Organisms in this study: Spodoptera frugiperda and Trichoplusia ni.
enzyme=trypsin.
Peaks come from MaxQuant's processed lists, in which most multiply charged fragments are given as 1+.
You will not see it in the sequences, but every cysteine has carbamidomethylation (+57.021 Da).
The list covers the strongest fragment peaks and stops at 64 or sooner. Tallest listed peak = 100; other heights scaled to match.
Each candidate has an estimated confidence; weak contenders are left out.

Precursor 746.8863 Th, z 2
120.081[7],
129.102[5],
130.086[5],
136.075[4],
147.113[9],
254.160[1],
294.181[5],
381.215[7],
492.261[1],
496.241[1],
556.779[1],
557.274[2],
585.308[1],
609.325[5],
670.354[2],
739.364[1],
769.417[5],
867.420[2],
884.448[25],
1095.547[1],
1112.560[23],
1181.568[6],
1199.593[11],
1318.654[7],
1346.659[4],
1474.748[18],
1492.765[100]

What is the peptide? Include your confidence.
RPSSELVDLDSFK 99%

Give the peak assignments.
120.081: imm. F; 129.102: y1-H2O+; 130.086: y1-NH3+; 147.113: y1+; 254.160: b2+; 294.181: y2+; 381.215: y3+; 496.241: y4+; 556.779: b10++; 557.274: b5+; 609.325: y5+; 670.354: b6+; 769.417: b7+; 867.420: b8-NH3+; 884.448: b8+; 1112.560: b10+; 1181.568: b11-H2O+; 1199.593: b11+; 1318.654: y12-H2O+; 1346.659: b12+; 1492.765: parent+